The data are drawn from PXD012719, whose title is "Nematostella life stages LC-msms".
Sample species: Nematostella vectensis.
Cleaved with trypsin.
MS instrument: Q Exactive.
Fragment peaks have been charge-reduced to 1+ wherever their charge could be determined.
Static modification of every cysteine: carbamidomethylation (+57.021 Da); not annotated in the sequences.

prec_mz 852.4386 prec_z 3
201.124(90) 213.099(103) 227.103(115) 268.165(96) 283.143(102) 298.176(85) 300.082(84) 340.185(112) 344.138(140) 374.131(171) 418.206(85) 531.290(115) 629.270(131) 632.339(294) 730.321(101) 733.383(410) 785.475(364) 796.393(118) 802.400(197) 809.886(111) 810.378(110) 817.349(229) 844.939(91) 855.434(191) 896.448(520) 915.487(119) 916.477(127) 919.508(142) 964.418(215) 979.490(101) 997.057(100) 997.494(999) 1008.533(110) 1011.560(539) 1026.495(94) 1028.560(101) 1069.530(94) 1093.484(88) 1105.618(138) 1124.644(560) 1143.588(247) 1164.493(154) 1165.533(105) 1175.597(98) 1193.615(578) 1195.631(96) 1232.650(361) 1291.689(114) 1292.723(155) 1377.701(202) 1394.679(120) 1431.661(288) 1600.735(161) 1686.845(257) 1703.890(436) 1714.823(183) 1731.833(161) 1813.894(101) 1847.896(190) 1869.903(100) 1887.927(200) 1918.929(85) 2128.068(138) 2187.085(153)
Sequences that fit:
  LRPSFLAPELPAVAEFSTGEVMGH - 0.90
Modified residues: none
Formula: C116H179N29O34S
Monoisotopic mass: 2554.2890 Da
Precursor mass error: +1.9 ppm
Backbone bonds with an ion: 11 of 23
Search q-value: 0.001
Protein: Trifunctional enzyme subunit beta, mitochondrial (NEMVEDRAFT_v1g120584, A7SJI9)
Species: Nematostella vectensis
Termini: one end was not made by the enzyme
Order not shown by the fragments: L1-A7, P8-E9, P11-A12, A14-E15, G19-V21, G23-H24
Ions assigned:
y2 213.10
int. PAV 268.17
int. PEL 340.19
y3 344.14
y6 629.27
y7 730.32
b7 785.48
y8 817.35
y9 964.42
b9 1011.56
b10 1124.64
y11 1164.49
b12 1292.72
y14 1431.66